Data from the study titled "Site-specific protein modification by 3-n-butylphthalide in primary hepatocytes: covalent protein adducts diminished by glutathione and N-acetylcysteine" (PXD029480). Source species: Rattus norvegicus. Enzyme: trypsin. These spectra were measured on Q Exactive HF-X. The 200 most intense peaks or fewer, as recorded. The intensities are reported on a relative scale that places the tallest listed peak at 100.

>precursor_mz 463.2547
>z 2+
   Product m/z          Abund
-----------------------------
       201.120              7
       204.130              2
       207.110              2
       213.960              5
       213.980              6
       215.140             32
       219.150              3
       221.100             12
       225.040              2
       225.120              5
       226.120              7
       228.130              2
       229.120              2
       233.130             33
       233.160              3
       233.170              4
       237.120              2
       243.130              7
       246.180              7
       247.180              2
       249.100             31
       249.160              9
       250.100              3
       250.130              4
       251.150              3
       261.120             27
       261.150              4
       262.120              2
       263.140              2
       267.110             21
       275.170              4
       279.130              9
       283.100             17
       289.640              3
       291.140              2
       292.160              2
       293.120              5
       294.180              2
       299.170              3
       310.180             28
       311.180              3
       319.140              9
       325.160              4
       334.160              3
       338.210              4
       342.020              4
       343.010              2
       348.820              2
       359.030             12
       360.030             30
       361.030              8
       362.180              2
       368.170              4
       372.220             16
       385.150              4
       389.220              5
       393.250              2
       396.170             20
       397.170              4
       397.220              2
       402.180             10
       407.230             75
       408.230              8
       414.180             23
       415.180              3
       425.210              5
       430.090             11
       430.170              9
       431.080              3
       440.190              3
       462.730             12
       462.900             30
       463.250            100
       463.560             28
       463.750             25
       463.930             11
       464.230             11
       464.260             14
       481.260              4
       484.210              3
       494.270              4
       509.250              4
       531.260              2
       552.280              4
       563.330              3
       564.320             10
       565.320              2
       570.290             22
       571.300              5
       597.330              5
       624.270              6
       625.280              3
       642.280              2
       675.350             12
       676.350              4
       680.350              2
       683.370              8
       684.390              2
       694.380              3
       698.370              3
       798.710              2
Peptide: ELLYPYK - 90%
Chemical formula: C46H68N8O12 | Theoretical neutral mass: 924.4957 Da | Intensity explained: 34% | Bonds covered: 4 of 6 | Protein: Epoxide hydrolase 1 (Ephx1, P07687) | Residues: 280-286 | Observed mass: 924.495 Da | Specificity: one end was not made by the enzyme | Residues the ladder does not order: E1-L2, Y6-K7
Fragment annotation: 215.140 is a2; 225.120 is b2-H2O; 243.130 is b2; 310.180 is y2; 311.180 is y2 isotope; 338.210 is b3-H2O; 389.220 is y3-H2O; 407.230 is y3; 408.230 is y3 isotope; 463.250 is parent 2+; 463.750 is parent 2+ isotope; 552.280 is y4-H2O; 570.290 is y4; 683.370 is y5